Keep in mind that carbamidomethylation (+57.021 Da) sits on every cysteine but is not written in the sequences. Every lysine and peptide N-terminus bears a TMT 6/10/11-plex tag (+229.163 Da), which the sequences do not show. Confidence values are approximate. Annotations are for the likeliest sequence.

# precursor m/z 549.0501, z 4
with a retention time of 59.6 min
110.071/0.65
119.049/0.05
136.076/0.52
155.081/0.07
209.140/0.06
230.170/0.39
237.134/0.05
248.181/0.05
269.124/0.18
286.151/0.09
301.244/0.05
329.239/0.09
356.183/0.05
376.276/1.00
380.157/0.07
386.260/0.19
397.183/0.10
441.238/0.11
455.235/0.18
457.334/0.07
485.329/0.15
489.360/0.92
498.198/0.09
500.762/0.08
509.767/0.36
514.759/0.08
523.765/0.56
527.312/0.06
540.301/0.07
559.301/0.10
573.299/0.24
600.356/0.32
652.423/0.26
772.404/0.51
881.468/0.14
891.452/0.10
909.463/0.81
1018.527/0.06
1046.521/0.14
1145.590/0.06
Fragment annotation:
| m/z | ion |
|---|---|
| 110.071 | imm. H |
| 136.076 | imm. Y |
| 155.081 | internal PG |
| 209.140 | internal HV-CO |
| 230.170 | whole tag |
| 237.134 | internal HV |
| 269.124 | internal PGN |
| 301.244 | a1 |
| 329.239 | b1 |
| 376.276 | y1 |
| 386.260 | b2 |
| 397.183 | internal PGNQ |
| 455.235 | b7^2+ |
| 457.334 | a3 |
| 485.329 | b3 |
| 489.360 | y2 |
| 514.759 | b8-H2O^2+ |
| 523.765 | b8^2+ |
| 573.299 | b9^2+ |
| 600.356 | b4 |
| 652.423 | y3 |
| 772.404 | b6 |
| 881.468 | a7 |
| 891.452 | b7-H2O |
| 909.463 | b7 |
| 1018.527 | a8 |
| 1046.521 | b8 |
| 1145.590 | b9 |
Best hit: VGVN(deam)GDHHVPGNQYLK - confident
Modified residues: deamidation on N4; Chemical formula: C92[13C]8H155N25[15N]2O28; Monoisotopic mass: 2192.1744 Da; Intensity explained: 87%; Bonds covered: 11 of 15; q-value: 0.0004; Organism: Mus musculus; Precursor neutral mass: 2192.171 Da; Order not fixed by the main ion series: G5-D6, P10-Q13

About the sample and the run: The biological material was derived from Mus musculus. Sample details: strain: C57BL/6J background; material: hippocampus; time: postnatal day 20; extract: total proteome (phospho-enrichment flow-through), high-pH reversed-phase fraction; tmt mix: 5 control and 5 Ndr1/2 double knockout hippocampi; fraction: high-pH fraction 4. Enzyme used for proteolysis: trypsin. Which instrument and fragmentation? Orbitrap Eclipse and HCD.